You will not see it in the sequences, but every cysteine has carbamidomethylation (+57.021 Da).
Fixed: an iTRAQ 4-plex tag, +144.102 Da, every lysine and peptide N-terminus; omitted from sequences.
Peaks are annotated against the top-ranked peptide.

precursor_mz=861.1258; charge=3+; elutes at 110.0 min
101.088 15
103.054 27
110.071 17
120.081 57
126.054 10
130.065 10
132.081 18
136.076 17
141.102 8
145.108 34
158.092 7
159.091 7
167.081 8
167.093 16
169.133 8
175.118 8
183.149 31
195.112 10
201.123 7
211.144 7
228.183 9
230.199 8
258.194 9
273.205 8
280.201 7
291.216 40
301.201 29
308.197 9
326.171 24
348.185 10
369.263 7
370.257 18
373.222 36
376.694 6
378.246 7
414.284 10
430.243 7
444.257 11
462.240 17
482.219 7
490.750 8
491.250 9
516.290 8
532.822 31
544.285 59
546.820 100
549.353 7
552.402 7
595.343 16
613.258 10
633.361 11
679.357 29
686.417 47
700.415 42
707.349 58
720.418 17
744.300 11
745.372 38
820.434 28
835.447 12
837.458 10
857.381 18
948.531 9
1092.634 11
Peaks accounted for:
m/z 120.081: imm. F
m/z 136.076: imm. Y
m/z 145.108: cleaved tag
m/z 158.092: y1-NH3
m/z 175.118: y1
m/z 183.149: internal-PI-CO
m/z 195.112: internal-PP
m/z 211.144: internal-PI
m/z 230.199: a1
m/z 258.194: b1
m/z 308.197: internal-PPI
m/z 326.171: internal-PLD
m/z 370.257: internal-KP
m/z 373.222: b2
m/z 430.243: b3
m/z 482.219: y3
m/z 516.290: a4
m/z 544.285: b4
m/z 546.820: b7^2
m/z 549.353: internal-YLK
m/z 595.343: b8^2
m/z 613.258: y4
m/z 633.361: internal-PPIPLD
m/z 679.357: a5
m/z 700.415: b10^2
m/z 707.349: b5
m/z 744.300: y5
m/z 745.372: y12^2
m/z 820.434: b6
m/z 857.381: y6
m/z 1092.634: b7
Candidates, best first:
* LDGNYLKPPIPLDLMMCFR: very high
PTMs: only the fixed ones
Elemental formula: C112[13C]6H189N27[15N]2O29S3
Error: +1.8 ppm
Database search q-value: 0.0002
Taxon: Homo sapiens

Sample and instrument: The sample material stems from Homo sapiens. Sample conditions: material: brain vessel tissue; groups in itraq mix: control and three intracranial aneurysm subgroups (pooled). Protein digestion was performed with trypsin. Run on LTQ Orbitrap, fragmented with HCD.